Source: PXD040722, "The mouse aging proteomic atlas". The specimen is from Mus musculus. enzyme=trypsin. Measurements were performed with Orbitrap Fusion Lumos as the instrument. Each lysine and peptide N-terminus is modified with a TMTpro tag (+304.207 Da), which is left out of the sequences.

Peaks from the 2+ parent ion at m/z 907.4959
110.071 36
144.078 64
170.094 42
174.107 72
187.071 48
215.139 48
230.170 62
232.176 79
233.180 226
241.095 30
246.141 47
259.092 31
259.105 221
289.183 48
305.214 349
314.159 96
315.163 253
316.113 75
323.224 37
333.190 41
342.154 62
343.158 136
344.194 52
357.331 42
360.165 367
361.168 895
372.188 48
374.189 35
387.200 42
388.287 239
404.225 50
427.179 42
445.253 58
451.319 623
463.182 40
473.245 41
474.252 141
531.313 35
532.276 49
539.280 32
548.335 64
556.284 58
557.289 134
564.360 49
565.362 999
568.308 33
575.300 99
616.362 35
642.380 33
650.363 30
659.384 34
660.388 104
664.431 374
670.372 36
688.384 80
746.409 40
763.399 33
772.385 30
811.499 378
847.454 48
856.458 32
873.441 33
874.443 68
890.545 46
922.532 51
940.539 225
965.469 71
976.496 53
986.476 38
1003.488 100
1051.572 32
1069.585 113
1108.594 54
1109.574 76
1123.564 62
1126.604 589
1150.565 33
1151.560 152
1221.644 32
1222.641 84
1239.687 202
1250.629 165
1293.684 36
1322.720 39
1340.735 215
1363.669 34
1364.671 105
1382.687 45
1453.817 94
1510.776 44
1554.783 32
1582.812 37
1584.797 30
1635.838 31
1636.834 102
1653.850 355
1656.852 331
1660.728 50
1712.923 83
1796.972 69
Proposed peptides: not identified
Measured neutral mass: 1812.977 Da